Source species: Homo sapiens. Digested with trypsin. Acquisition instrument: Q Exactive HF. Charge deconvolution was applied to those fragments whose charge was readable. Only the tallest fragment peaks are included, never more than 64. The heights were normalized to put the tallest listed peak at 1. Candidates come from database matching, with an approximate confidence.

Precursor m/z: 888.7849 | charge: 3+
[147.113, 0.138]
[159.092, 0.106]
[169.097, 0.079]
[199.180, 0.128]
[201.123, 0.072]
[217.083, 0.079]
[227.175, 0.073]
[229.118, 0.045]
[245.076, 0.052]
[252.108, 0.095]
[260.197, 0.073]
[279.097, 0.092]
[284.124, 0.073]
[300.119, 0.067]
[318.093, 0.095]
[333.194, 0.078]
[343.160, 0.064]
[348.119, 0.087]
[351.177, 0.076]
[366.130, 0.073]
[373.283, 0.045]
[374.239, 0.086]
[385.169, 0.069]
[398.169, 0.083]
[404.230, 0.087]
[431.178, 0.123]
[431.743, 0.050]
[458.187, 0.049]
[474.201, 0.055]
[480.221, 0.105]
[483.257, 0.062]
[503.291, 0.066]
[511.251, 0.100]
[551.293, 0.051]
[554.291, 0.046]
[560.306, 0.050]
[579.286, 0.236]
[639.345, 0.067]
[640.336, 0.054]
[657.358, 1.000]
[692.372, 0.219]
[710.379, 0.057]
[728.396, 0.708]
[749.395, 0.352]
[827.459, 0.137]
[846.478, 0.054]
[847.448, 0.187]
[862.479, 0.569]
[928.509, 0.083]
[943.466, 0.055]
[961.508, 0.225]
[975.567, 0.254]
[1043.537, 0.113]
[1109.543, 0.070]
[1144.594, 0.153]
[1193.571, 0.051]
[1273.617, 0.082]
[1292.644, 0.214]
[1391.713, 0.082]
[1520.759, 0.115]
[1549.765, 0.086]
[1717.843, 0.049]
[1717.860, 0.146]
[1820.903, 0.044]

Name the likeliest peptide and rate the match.
- HNVEVLGILSDDVETDTVAPGENLK [99%]

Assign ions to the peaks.
147.113: y1+; 169.097: internal AP; 199.180: internal IL-CO; 201.123: internal LS; 217.083: internal TD; 227.175: internal IL; 229.118: internal VE; 252.108: b2+; 260.197: y2+; 284.124: internal PGE; 318.093: internal SDD; 343.160: internal NVE; 351.177: b3+; 374.239: y3+; 398.169: internal PGEN; 431.178: internal LSDD; 431.743: b8++; 480.221: b4+; 503.291: y4+; 511.251: internal PGENL; 551.293: a5+; 560.306: y5+; 579.286: b5+; 639.345: y6-H2O+; 640.336: y6-NH3+; 657.358: y6+; 692.372: b6+; 710.379: y7-H2O+; 728.396: y7+; 749.395: b7+; 827.459: y8+; 862.479: b8+; 928.509: y9+; 975.567: b9+; 1043.537: y10+; 1144.594: y11+; 1273.617: y12+; 1292.644: b12+; 1391.713: b13+; 1520.759: b14+

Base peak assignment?
Ion: y6+. m/z: 657.358. Corresponds to the last 6 residues (PGENLK), charge 1+.

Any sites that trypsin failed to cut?
Zero missed sites.

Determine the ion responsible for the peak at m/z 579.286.
The ion at m/z 579.286 is b5+, corresponding to the first 5 residues (HNVEV), charge 1+.

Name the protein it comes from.
Eukaryotic peptide chain release factor GTP-binding subunit ERF3A (GSPT1, P15170), residues 339 to 363.